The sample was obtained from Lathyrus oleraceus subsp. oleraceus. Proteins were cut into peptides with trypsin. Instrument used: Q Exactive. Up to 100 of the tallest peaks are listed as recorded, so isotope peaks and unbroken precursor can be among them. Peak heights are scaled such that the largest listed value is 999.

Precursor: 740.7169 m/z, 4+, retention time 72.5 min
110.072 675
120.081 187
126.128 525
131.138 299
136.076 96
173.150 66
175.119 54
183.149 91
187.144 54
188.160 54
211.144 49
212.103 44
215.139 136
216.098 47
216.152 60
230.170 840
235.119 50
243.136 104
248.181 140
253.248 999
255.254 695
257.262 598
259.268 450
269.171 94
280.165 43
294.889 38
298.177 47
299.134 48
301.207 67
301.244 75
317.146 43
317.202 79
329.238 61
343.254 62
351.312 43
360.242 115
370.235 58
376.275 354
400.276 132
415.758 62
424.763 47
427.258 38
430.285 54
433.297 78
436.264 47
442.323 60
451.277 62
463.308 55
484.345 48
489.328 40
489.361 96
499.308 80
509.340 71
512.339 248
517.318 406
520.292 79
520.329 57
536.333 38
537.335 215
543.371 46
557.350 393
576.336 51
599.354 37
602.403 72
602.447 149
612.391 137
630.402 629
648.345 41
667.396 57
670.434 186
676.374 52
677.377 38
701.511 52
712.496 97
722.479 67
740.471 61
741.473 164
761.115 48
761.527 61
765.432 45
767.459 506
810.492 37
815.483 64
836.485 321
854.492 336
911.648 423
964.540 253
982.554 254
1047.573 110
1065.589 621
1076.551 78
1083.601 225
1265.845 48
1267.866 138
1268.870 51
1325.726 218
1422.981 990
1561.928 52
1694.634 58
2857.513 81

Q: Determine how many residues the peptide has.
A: 21 residues long.

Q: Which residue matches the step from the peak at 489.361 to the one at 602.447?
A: Spacing 113.086 -> leucine or isoleucine (L/I), residue mass 113.084.

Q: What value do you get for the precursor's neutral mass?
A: Result 2958.838 Da; calc: (m/z − 1.00728) × 4.

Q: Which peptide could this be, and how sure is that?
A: (+229.16)-SLSLHSQTIELVPGK(+229.16)PLVLLK(+229.16)
Confidence in the match: 99%
Runners-up: nothing close

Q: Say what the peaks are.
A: y9 1422.981; intact tag 230.170; immonium H 110.072; b4 630.402; b8-H2O 1065.589; tag reporter 126.128; b5 767.459; y6 911.648; b3 517.318; y1 376.275; b6 854.492; b6-H2O 836.485; tag reporter 131.138; b7 982.554; b7-H2O 964.540; internal PGK(+229.16) 512.339; b8 1083.601; b10 1325.726; y3 602.447; b4-H2O 612.391; internal TI 215.139; internal IE 243.136; y2 489.361; internal PL-CO 183.149; b3-H2O 499.308; b1 317.202; a4 602.403; internal PGK(+229.16)PL 722.479; y10 2+ 761.527; b2 430.285; internal TI-CO 187.144; y4 701.511; internal PL 211.144; internal SQT-H2O 299.134; internal SQ 216.098; internal SQT 317.146; a3 489.328

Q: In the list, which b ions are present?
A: b1, b2, b3, b4, b5, b6, b7, b8 and b10.

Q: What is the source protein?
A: N-acyl-aliphatic-L-amino acid amidohydrolase (KIW84_063189, A0A9D4W897, Pisum sativum), residues 65 to 85.

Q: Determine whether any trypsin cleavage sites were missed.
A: There are none.